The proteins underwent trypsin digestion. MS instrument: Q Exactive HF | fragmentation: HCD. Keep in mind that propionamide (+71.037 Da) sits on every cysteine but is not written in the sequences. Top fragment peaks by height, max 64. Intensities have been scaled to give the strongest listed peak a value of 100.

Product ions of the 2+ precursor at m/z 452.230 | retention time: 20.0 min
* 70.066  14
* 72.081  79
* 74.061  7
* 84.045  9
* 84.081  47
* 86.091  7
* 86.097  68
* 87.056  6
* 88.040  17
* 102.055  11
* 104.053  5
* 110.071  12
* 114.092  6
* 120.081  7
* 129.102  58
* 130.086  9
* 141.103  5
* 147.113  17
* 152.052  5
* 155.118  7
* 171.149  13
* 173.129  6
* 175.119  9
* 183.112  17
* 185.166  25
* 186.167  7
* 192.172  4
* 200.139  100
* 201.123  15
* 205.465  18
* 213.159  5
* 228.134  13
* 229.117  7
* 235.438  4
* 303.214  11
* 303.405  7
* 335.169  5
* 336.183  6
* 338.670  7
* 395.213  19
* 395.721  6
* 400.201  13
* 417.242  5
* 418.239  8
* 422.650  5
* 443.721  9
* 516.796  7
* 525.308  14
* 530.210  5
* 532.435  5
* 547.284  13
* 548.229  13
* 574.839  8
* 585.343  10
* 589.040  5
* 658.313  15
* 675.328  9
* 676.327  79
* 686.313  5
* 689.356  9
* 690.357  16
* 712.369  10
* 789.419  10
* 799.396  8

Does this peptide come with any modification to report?
No reportable modification.

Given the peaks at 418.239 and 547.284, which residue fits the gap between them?
The two peaks differ by 129.045; this matches glutamate (E), residue mass 129.043.

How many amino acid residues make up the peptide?
A total of 7 residues.

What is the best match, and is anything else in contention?
NIEEDRK
Probability correct: 99%

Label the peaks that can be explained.
y1+ = 147.113, y2+ = 303.214, y3+ = 418.239, y4+ = 547.284, y5+ = 676.327, y5++ = 338.670, y6+ = 789.419, y6++ = 395.213, b2+ = 228.134, y1-H2O+ = 129.102, y1-NH3+ = 130.086, y5-H2O+ = 658.313, a1+ = 87.056, a2+ = 200.139, precursor-NH3++ = 443.721, imm E-H2O = 84.045, imm K-NH3 = 84.081, imm L/I = 86.097, imm D = 88.040, imm E = 102.055

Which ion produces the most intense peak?
What appears at m/z 200.139 is a2+, namely the first 2 residues (NI), charge 1+, minus CO.

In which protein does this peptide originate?
Cullin-1 (CUL1, Q13616), residues 702 to 708.